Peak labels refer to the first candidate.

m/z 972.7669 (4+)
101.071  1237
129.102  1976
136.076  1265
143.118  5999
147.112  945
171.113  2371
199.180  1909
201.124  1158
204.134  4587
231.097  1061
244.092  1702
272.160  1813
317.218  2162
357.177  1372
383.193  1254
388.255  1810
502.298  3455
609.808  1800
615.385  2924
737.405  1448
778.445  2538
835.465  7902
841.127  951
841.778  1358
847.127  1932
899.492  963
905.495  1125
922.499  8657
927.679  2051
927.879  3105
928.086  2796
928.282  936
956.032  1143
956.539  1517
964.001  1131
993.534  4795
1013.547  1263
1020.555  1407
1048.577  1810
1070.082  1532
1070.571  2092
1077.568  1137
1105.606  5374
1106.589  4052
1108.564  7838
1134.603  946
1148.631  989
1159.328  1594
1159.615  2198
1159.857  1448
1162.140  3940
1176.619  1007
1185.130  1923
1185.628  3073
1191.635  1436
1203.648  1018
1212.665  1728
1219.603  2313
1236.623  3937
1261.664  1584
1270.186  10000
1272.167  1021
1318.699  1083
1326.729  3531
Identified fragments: y1 = 147.11 | y2 = 204.13 | y3 = 317.22 | y4 = 388.26 | y5 = 502.30 | y6 = 615.39 | y7 = 778.45 | y8 = 835.47 | y9 = 922.50 | y10 = 993.53 | y11 = 1108.56 | y12 = 1236.62 | b2 = 171.11 | b3 = 272.16 | b17++ = 899.49 | b18++ = 956.03 | b20++ = 1048.58 | b21++ = 1105.61 | b21+++ = 737.41 | b22++ = 1162.14 | b23++ = 1212.67 | b24++ = 1270.19 | b24+++ = 847.13 | b25++ = 1326.73 | y1-H2O = 129.10 | y12-NH3 = 1219.60 | y12-H2O++ = 609.81 | b4-H2O = 383.19 | b23-H2O++ = 1203.65 | a2 = 143.12 | int(TE) = 231.10 | int(QD) = 244.09 | int(DIQ) = 357.18 | imm(Q) = 101.07 | imm(Y) = 136.08 | b18++ M+1 = 956.54
Rank 1: GITEGVDVELHKVGLHLINANITDIQDASGYINALGK - firm
Molecular formula: C171H279N47O56; Error: -1.1 ppm; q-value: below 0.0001; Protein match: Band 7 protein (Amuc_0578, B2UPD8); Position in protein: 154-190; Protein's organism: Akkermansia muciniphila; Measured neutral mass: 3887.038 Da; Order not shown by the fragments: G1-I2, E4-L17, N19-A20

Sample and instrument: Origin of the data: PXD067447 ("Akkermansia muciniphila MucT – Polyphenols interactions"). Organism: Akkermansia muciniphila ATCC BAA-835. Protease used: trypsin. Precursors were fragmented using HCD; instrument: Orbitrap Exploris 480.